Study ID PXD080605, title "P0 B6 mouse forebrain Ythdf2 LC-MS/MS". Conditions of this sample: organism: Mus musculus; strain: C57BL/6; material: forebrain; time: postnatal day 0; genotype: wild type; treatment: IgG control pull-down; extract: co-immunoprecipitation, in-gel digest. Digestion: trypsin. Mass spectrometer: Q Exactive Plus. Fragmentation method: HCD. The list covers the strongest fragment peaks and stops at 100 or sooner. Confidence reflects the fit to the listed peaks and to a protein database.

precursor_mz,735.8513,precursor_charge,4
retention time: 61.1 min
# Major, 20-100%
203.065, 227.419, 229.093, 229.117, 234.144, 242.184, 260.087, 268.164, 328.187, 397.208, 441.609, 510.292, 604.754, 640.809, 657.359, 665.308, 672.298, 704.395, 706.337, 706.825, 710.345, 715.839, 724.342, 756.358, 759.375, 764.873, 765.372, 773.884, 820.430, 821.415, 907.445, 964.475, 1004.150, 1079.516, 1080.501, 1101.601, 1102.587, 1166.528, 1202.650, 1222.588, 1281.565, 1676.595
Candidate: [Carbamidomethyl]-NGKAEDNYKTTPAVLDSDGSYFLYSK - uncertain
Measured neutral mass: 2939.376 Da
Fragment matches: 203.065 -> internal-DS, 229.093 -> b2+, 229.117 -> internal-LD, 234.144 -> y2+, 260.087 -> internal-SDG, 268.164 -> internal-PAV, 328.187 -> internal-VLD, 397.208 -> y3+, 510.292 -> y4+, 657.359 -> y5+, 672.298 -> b6+, 715.839 -> b13-NH3++, 724.342 -> b13++, 764.873 -> b14-H2O++, 765.372 -> b14-NH3++, 773.884 -> b14++, 820.430 -> y6+, 821.415 -> b15-H2O++, 907.445 -> y7+, 964.475 -> y8+, 1079.516 -> y9+, 1166.528 -> y10+, 1281.565 -> y11+